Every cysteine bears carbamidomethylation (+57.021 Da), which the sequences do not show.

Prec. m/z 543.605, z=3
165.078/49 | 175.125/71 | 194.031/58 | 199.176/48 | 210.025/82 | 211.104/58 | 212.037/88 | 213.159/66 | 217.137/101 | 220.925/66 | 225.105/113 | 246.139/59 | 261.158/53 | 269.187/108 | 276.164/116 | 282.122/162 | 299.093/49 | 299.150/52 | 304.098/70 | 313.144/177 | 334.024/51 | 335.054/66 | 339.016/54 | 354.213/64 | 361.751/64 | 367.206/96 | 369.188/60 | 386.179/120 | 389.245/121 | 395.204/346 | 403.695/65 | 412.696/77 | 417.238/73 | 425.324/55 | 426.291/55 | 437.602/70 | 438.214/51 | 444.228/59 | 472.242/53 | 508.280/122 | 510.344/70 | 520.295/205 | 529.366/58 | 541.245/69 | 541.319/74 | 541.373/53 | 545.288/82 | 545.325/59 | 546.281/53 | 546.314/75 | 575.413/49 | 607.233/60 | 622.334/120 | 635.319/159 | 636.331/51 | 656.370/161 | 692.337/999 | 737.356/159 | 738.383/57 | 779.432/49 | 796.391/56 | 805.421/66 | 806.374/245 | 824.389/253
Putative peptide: SHGLINDSIGDMLTR
Match probability: 99%
Competing matches: nothing close
Mods: none
Calculated monoisotopic mass: 1627.7988 Da
Share of listed intensity explained: 53%
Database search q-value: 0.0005
From protein: Small ribosomal subunit protein uS8c (rps8, P59775)
Position in protein: 3-17
Order not shown by the fragments: S1-G3, T14-R15
Marked peaks:
165.078/49 unassigned | 175.125/71 unassigned | 194.031/58 unassigned | 199.176/48 unassigned | 210.025/82 unassigned | 211.104/58 unassigned | 212.037/88 unassigned | 213.159/66 unassigned | 217.137/101 unassigned | 220.925/66 unassigned | 225.105/113 unassigned | 246.139/59 unassigned | 261.158/53 unassigned | 269.187/108 unassigned | 276.164/116 y2 | 282.122/162 b3 | 299.093/49 unassigned | 299.150/52 unassigned | 304.098/70 int. GDM | 313.144/177 unassigned | 334.024/51 unassigned | 335.054/66 unassigned | 339.016/54 unassigned | 354.213/64 unassigned | 361.751/64 unassigned | 367.206/96 a4 | 369.188/60 b7++ | 386.179/120 unassigned | 389.245/121 y3 | 395.204/346 b4 | 403.695/65 b8-H2O++ | 412.696/77 b8++ | 417.238/73 unassigned | 425.324/55 unassigned | 426.291/55 unassigned | 437.602/70 unassigned | 438.214/51 y8-NH3++ | 444.228/59 unassigned | 472.242/53 unassigned | 508.280/122 b5 | 510.344/70 unassigned | 520.295/205 y4 | 529.366/58 unassigned | 541.245/69 unassigned | 541.319/74 unassigned | 541.373/53 unassigned | 545.288/82 unassigned | 545.325/59 unassigned | 546.281/53 unassigned | 546.314/75 unassigned | 575.413/49 unassigned | 607.233/60 unassigned | 622.334/120 b6 | 635.319/159 y5 | 636.331/51 unassigned | 656.370/161 unassigned | 692.337/999 y6 | 737.356/159 b7 | 738.383/57 unassigned | 779.432/49 unassigned | 796.391/56 a8 | 805.421/66 y7 | 806.374/245 b8-H2O | 824.389/253 b8

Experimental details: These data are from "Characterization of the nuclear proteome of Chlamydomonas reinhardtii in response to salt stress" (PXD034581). This sample is of Chlamydomonas reinhardtii origin. Recorded for this sample: strain: CC-503 cw92 mt+; material: cells; extract: nuclear proteins; medium: TAP medium; time: 24 h. Protein digestion was performed with trypsin. The mass spectrometer was maXis.